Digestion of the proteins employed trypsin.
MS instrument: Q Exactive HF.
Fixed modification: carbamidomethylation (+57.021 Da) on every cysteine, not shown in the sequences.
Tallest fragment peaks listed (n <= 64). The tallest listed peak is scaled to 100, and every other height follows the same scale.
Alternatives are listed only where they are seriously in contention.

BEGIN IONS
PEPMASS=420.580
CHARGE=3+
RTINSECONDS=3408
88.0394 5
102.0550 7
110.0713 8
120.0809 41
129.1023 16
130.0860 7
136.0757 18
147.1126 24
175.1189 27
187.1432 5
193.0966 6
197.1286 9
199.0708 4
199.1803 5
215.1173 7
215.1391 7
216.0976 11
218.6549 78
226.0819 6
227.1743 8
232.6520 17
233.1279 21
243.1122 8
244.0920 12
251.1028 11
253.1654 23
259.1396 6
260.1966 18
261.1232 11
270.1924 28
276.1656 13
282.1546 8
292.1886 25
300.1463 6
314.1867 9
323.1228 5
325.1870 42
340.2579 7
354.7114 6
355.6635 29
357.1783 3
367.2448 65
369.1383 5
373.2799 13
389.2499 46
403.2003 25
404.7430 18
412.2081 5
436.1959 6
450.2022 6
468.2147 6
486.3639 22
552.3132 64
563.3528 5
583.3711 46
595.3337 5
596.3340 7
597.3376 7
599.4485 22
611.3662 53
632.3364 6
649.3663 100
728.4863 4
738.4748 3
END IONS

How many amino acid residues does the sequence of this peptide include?
Number of residues: 10.

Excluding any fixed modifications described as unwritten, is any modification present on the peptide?
No, nothing to report.

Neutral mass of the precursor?
The value is 1258.718 Da, the product of (m/z − 1.00728) and 3.

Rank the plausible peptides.
IRPPFPYLTR (confidence 0.99)

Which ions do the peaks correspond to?
y1	175.12
y2	276.17
y3	389.25
y4	552.31
y5	649.37
y5++	325.19
b2	270.19
b3	367.24
b4++	232.65
b5	611.37
b6++	354.71
y2-NH3	259.14
y5-NH3	632.34
b2-NH3	253.17
a5	583.37
internal LT-CO	187.14
internal LT-H2O	197.13
internal LT	215.14
internal PY-CO	233.13
internal PY	261.12
imm. F	120.08
imm. Y	136.08

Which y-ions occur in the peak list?
y1, y2, y3, y4 and y5.

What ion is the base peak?
m/z: 649.3663 | Ion: y5 | Description: the last 5 residues (PYLTR), charge 1+